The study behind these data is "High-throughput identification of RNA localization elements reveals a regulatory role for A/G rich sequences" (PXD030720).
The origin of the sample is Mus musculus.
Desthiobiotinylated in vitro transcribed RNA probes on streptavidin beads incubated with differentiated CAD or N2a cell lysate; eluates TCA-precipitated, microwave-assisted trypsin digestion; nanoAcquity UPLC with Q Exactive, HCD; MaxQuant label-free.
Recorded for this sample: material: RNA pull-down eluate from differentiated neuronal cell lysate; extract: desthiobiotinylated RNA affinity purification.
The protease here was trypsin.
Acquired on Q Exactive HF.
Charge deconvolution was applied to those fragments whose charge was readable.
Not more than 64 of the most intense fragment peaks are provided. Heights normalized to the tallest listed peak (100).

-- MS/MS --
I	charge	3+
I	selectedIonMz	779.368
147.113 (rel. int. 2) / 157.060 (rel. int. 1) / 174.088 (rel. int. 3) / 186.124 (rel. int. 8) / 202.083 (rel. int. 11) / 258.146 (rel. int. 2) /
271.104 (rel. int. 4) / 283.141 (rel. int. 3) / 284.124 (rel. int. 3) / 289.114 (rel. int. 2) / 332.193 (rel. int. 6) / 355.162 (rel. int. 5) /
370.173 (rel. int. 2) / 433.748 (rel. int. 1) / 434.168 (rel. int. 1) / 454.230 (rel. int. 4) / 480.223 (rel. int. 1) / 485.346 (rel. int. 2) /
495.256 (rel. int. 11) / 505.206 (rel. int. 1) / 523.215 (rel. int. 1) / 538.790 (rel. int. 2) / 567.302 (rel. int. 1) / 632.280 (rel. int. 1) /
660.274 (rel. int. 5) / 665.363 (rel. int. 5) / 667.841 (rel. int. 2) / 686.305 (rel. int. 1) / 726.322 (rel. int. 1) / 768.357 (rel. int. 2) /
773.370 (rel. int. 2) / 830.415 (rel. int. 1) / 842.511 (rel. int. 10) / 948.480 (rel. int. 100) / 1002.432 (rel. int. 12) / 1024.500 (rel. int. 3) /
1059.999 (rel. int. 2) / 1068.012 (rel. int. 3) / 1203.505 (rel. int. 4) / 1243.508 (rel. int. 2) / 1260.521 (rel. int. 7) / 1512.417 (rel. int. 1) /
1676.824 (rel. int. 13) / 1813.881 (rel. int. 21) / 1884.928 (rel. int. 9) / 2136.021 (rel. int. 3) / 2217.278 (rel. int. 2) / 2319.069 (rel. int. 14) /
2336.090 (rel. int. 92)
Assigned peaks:
147.113: y1
174.088: a2
186.124: internal-GK
202.083: b2
258.146: y2-NH3
271.104: b3-H2O
284.124: internal-PAD
289.114: b3
332.193: y3
355.162: internal-PADA
434.168: b4-H2O
454.230: internal-PADAV
495.256: y4
505.206: b5-H2O
523.215: b5
538.790: y10^2
567.302: y11^2
632.280: a6
660.274: b6
665.363: y6
667.841: y13^2
686.305: b14-NH3^2
773.370: precursor-H2O^3
948.480: y9
1002.432: b10
1024.500: y20^2
1068.012: y21^2
1203.505: b12
1243.508: b13-NH3
1260.521: b13
1676.824: y17
1813.881: y18
1884.928: y19
2336.090: precursor
Interpretation: NSSYAHGGLDSNGKPADAVYGQK, 99%
Modified residues: none
Explained intensity: 88%
Species: Mus musculus
Precursor neutral mass: 2335.082 Da
Residues the ladder does not order: N1-S2, G7-D10, S11-N12, P15-D17, A18-V19, G21-Q22